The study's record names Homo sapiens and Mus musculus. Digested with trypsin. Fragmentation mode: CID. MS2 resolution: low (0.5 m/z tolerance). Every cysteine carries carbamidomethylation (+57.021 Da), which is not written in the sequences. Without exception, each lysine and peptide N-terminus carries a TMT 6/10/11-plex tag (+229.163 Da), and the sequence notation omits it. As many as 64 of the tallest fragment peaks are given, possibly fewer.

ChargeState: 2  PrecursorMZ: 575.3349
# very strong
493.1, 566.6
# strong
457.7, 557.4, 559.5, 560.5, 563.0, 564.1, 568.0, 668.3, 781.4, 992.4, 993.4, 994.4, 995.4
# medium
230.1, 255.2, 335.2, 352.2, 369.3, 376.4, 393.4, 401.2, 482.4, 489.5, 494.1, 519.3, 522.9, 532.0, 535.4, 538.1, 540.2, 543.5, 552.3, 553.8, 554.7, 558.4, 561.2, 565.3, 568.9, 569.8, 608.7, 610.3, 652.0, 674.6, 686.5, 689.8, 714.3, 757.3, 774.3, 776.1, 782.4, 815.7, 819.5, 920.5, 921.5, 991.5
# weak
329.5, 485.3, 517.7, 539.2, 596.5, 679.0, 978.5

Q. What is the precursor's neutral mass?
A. From (m/z − 1.00728) × 2 we get 1148.655 Da.

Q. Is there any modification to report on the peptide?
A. No.

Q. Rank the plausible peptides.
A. YFQLPPR, probability 85%

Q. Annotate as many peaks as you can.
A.
mz,ion
352.2,y(3)-NH3
369.3,y(3)
393.4,b(1)
482.4,y(4)
540.2,b(2)
566.6,prec-H2O²⁺
610.3,y(5)
668.3,b(3)
757.3,y(6)
781.4,b(4)
782.4,b(4) 13C

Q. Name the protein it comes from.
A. SH3 and multiple ankyrin repeat domains protein 1 (SHANK1, Q9Y566, Homo sapiens), residues 1084 to 1090; the same sequence is also encoded elsewhere (other genes: 1).

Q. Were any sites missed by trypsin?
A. Count: 0.